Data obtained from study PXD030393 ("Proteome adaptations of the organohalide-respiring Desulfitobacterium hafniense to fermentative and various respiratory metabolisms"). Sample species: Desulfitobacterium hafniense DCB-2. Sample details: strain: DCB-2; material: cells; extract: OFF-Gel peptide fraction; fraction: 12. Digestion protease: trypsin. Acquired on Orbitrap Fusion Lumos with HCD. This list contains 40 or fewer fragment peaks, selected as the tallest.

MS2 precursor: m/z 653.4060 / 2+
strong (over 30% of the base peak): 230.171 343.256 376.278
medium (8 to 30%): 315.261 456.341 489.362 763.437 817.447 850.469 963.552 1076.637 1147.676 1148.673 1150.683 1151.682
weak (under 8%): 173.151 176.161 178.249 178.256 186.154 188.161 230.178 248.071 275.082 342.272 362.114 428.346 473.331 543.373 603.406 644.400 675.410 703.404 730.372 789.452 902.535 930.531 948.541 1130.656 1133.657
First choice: (+229.16)-LLSC(+57.02)NIK(+229.16)
Posterior probability: 0.99
Mods: a TMT 6/10/11-plex tag on the N-terminus, carbamidomethylation on C4 and a TMT 6/10/11-plex tag on K7; Matched intensity: 69%; Bond coverage: 6 of 6; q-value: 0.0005; From protein: Transcriptional regulator, GntR family (Dhaf_0194, B8FZH9); Location: 103-109; Protein's organism: Desulfitobacterium hafniense; Neutral mass: 1304.797 Da
Fragment ions:
* 230.171 = tag ion
* 248.071 = int. SC(+57.02)
* 275.082 = int. C(+57.02)N
* 315.261 = a1
* 343.256 = b1
* 362.114 = int. SC(+57.02)N
* 376.278 = y1
* 428.346 = a2
* 456.341 = b2
* 489.362 = y2
* 543.373 = b3
* 603.406 = y3
* 644.400 = precursor-H2O++
* 675.410 = a4
* 703.404 = b4
* 763.437 = y4
* 789.452 = a5
* 817.447 = b5
* 850.469 = y5
* 902.535 = a6
* 930.531 = b6
* 963.552 = y6